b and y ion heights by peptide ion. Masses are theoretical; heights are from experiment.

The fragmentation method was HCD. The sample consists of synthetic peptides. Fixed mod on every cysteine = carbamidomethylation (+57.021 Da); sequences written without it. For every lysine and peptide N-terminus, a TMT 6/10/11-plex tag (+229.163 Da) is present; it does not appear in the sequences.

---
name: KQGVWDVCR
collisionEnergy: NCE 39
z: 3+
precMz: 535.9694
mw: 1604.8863
mz: [175.119, 294.218, 335.150, 358.247, 386.758, 434.218, 436.292, 529.332, 549.245, 586.845, 636.379, 735.324, 891.414, 1019.473]
relInt: [23, 8, 4, 6, 13, 47, 17, 8, 6, 100, 9, 8, 4, 2]
ion: ["y1", "b1²⁺", "y2", "b2²⁺", "b3²⁺", "y3", "b4²⁺", "b5²⁺", "y4", "b6²⁺", "b7²⁺", "y5", "y7", "y8"]

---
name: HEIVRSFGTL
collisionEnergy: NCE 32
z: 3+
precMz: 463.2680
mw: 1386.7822
mz: [132.102, 184.118, 233.150, 248.639, 305.182, 354.716, 367.229, 432.766, 476.282, 496.272, 549.817, 578.327, 609.356, 628.851, 680.373, 708.424, 779.441, 892.525]
relInt: [45, 4, 10, 9, 5, 1, 21, 11, 7, 23, 16, 100, 7, 59, 5, 3, 12, 3]
ion: ["y1", "b1²⁺", "y2", "b2²⁺", "b3²⁺", "b4²⁺", "b1", "b5²⁺", "b6²⁺", "b2", "b7²⁺", "b8²⁺", "b3", "b9²⁺", "y6", "b4", "y7", "y8"]

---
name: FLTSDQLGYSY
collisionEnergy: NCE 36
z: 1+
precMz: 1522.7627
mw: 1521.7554
mz: [269.113, 377.239, 432.177, 490.323, 591.370, 678.402, 793.429, 921.488, 1034.572, 1091.593, 1254.657]
relInt: [1, 58, 1, 37, 23, 10, 100, 36, 9, 11, 2]
ion: ["y2", "b1", "y3", "b2", "b3", "b4", "b5", "b6", "b7", "b8", "b9"]

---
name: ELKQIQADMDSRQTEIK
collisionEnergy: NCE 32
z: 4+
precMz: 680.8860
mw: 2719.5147
mz: [376.276, 479.310, 489.360, 535.852, 545.825, 599.882, 625.345, 635.400, 668.858, 692.914, 719.450, 761.890, 815.947, 825.920]
relInt: [12, 8, 8, 8, 100, 8, 4, 4, 12, 24, 4, 4, 64, 8]
ion: ["y1", "b4²⁺", "y2", "b5²⁺", "y7²⁺", "b6²⁺", "b12³⁺", "b7²⁺", "y9²⁺", "b8²⁺", "y4", "y11²⁺", "b10²⁺", "y12²⁺"]

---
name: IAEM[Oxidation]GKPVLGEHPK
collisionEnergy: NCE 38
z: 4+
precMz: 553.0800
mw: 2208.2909
mz: [237.168, 305.697, 343.254, 369.224, 376.276, 398.729, 414.291, 455.271, 473.328, 507.317, 543.334, 552.828, 553.332, 579.664, 601.354, 610.387, 650.889, 707.431, 735.941, 796.451, 800.463]
relInt: [18, 9, 5, 1, 19, 2, 4, 1, 100, 2, 6, 19, 24, 2, 1, 2, 6, 3, 4, 2, 9]
ion: ["y2²⁺", "y3²⁺", "b1", "y8³⁺", "y1", "y5²⁺", "b2", "y6²⁺", "y2", "y10³⁺", "b3", "b6²⁺", "y8²⁺", "b12³⁺", "b7²⁺", "y3", "b8²⁺", "b9²⁺", "b10²⁺", "y5", "b11²⁺"]

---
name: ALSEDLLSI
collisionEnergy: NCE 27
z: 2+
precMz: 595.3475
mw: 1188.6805
mz: [132.102, 219.134, 332.218, 414.291, 501.323, 630.366, 745.393, 858.477, 971.561, 1058.593]
relInt: [7, 65, 5, 3, 2, 3, 54, 100, 56, 4]
ion: ["y1", "y2", "y3", "b2", "b3", "b4", "b5", "b6", "b7", "b8"]

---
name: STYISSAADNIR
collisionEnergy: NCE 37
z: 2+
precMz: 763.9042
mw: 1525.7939
mz: [175.119, 288.203, 317.202, 402.246, 418.250, 517.273, 581.313, 588.310, 659.347, 694.397, 746.379, 781.429, 833.411, 868.461, 939.498, 946.495, 1010.536, 1109.559, 1125.562, 1210.606, 1239.605]
relInt: [49, 10, 29, 100, 29, 6, 54, 5, 7, 35, 14, 20, 31, 14, 13, 19, 8, 16, 29, 16, 13]
ion: ["y1", "y2", "b1", "y3", "b2", "y4", "b3", "y5", "y6", "b4", "y7", "b5", "y8", "b6", "b7", "y9", "b8", "y10", "b9", "y11", "b10"]

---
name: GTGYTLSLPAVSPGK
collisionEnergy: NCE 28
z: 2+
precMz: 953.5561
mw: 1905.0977
mz: [287.192, 376.276, 388.239, 433.297, 445.261, 530.350, 599.374, 608.324, 617.382, 709.372, 716.450, 787.488, 822.456, 884.540, 909.488, 997.624, 1022.572, 1084.656, 1190.662, 1197.740, 1289.730, 1298.788, 1376.762, 1518.873, 1530.837]
relInt: [4, 12, 7, 2, 6, 82, 1, 14, 59, 19, 10, 4, 22, 100, 36, 11, 53, 13, 7, 4, 10, 4, 10, 1, 1]
ion: ["b1", "y1", "b2", "y2", "b3", "y3", "y10²⁺", "b4", "y4", "b5", "y5", "y6", "b6", "y7", "b7", "y8", "b8", "y9", "b10", "y10", "b11", "y11", "b12", "y13", "b14"]